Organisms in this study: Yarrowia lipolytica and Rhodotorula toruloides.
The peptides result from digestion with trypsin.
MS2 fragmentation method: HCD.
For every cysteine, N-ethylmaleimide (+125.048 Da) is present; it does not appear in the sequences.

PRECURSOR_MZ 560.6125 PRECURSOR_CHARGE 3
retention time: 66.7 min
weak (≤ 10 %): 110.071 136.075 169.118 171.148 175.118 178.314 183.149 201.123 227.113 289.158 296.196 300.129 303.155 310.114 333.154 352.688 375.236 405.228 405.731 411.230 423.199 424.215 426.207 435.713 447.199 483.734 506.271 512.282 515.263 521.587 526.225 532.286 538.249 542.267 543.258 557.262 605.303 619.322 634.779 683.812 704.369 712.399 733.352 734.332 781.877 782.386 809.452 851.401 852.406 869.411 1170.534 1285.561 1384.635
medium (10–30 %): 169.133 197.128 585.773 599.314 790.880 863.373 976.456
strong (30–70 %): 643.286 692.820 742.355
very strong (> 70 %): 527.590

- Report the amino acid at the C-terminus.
  Arginine (R)

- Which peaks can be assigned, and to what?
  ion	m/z
y1 +R	175.12
y3 +SI	375.24
y4 +M	506.27
y5 +C	734.33
y6 +E	863.37
y7 +L	976.46
y8++ +H	557.26
y9 +G	1170.53
y9++	585.77
y10 +D	1285.56
y10++	643.29
y11 +V	1384.64
y11++	692.82
y12++ +V	742.36
y13++ +P	790.88
y13+++	527.59
b2 +VP	197.13
b3 +V	296.20
b7	704.37
b7++	352.69
y10-NH3++	634.78
y11-H2O++	683.81
y12-H2O++	733.35
y13-H2O++	781.88
a2	169.13
internal SI	201.12
internal DGH	310.11
internal PVVDGH	605.30
Imm-H	110.07

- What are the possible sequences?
  1) VPVVDGHLECMSIR | almost certain
Probably co-isolated: DLGHPVYSPLSTAIHA/3 at m/z 559.96, with y2 227.11, b4 423.20, y5 512.28, y6 599.31, b6 619.32, y7 712.40, b7 782.39, y8 809.45, b8 869.41